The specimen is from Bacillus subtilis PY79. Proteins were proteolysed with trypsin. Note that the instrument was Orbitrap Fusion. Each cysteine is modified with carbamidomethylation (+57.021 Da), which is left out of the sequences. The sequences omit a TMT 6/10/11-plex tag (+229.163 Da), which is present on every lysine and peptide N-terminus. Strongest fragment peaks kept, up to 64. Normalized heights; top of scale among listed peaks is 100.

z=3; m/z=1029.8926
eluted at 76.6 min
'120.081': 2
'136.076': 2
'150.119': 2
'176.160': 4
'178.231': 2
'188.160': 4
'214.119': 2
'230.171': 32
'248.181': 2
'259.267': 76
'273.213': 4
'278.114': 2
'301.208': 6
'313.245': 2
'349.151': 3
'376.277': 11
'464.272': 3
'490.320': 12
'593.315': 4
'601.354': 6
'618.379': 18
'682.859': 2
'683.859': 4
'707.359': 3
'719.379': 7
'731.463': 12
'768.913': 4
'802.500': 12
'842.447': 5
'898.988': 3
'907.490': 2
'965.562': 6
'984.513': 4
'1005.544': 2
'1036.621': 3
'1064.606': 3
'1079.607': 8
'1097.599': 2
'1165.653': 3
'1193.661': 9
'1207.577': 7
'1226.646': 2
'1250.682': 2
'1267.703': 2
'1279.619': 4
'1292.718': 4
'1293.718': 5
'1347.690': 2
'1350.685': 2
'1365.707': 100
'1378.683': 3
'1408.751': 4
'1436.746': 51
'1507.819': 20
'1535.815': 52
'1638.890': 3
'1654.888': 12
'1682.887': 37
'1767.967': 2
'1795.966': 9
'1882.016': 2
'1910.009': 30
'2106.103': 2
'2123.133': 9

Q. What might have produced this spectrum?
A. AYENKEGDAVFINVNYAIQNK, 99%

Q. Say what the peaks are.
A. 376.277 y1 +K | 490.320 y2 +N | 618.379 y3 +Q | 731.463 y4 +I | 802.500 y5 +A | 965.562 y6 +Y | 1079.607 y7 +N | 1292.718 y9 +NV | 301.208 b1 +A | 464.272 b2 +Y | 593.315 b3 +E | 707.359 b4 +N | 1193.661 b6 +KE | 1250.682 b7 +G | 1365.707 b8 +D | 1436.746 b9 +A | 1535.815 b10 +V | 1682.887 b11 +F | 1795.966 b12 +I | 1910.009 b13 +N | 2123.133 b15 +VN | 601.354 y3-NH3 | 1347.690 b8-H2O | 2106.103 b15-NH3 | 1226.646 b18-H2O²⁺ | 273.213 a1 | 1408.751 a9 | 1507.819 a10 | 1654.888 a11 | 1767.967 a12 | 1882.016 a13 | 214.119 int NV | 278.114 int NY | 349.151 int NYA | 120.081 imm. F | 136.076 imm. Y | 230.171 intact tag | 1293.718 y9 13C

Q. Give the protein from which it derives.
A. Methionine-binding lipoprotein MetQ (metQ, O32167), residues 191 to 211.

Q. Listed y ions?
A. y1, y2, y3, y4, y5, y6, y7 and y9.